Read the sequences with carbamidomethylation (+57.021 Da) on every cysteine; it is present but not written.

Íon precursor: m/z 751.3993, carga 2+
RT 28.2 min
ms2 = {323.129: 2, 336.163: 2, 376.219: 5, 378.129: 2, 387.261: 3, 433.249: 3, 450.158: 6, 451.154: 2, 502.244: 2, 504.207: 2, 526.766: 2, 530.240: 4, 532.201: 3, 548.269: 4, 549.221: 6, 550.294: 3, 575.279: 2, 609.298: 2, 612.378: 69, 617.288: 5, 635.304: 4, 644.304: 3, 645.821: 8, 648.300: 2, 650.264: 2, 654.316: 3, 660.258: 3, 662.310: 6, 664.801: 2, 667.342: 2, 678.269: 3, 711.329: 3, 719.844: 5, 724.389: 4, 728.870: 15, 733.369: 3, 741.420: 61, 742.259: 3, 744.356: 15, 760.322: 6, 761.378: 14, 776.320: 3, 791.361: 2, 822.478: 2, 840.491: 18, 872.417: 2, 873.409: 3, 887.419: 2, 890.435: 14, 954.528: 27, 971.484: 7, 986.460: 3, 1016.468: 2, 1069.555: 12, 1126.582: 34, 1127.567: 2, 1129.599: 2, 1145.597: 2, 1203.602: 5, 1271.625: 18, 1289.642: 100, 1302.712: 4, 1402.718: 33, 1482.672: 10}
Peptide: VLYGDNVEPQLVR (firm, 99%)
Explained intensity: 73%; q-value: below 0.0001; Taxon: Periconia digitata; Measured neutral mass: 1500.784 Da
Marked peaks: b3+ (376.22), b4+ (433.25), int YGDN (450.16), y9-NH3++ (526.77), b5+ (548.27), y5+ (612.38), b6-H2O+ (644.30), b6+ (662.31), y6-NH3+ (724.39), y6+ (741.42), b7-NH3+ (744.36), b7+ (761.38), y7-H2O+ (822.48), y7+ (840.49), b8-H2O+ (872.42), y8+ (954.53), y9+ (1069.56), y10+ (1126.58), y11-H2O+ (1271.63), y11+ (1289.64), y12+ (1402.72)

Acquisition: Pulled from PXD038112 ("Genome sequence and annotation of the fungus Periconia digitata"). This sample is of Periconia digitata origin. The sample: strain: Y3 (CNCM I-4278); material: mycelium. The digestion used trypsin. Instrument: timsTOF Pro.